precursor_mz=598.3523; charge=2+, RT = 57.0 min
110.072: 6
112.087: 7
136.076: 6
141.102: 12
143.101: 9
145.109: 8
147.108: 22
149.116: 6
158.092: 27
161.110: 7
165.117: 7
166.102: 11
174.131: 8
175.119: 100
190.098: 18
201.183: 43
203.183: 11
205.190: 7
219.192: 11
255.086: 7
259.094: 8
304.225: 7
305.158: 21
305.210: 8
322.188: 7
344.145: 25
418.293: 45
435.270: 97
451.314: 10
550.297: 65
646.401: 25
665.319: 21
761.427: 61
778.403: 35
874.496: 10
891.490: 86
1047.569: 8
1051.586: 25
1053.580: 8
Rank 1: [iTRAQ8plex]-LLDDLFR - almost certain, 99%
Chemical formula: C48[13C]7H90N13[15N]O15
Theoretical neutral mass: 1194.6915 Da
Share of listed intensity explained: 60%
Backbone bonds with an ion: 6 of 6
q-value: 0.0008
Neutral mass: 1194.690 Da
Ions assigned: 112.087 imm. R-NH3, 158.092 y1-NH3, 175.119 y1, 305.158 y2-NH3, 305.210 whole tag, 322.188 y2, 344.145 int(LDD), 418.293 b1, 435.270 y3, 550.297 y4, 646.401 b3, 665.319 y5, 761.427 b4, 778.403 y6

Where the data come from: Protein cleavage by trypsin. Note that the instrument was Q Exactive.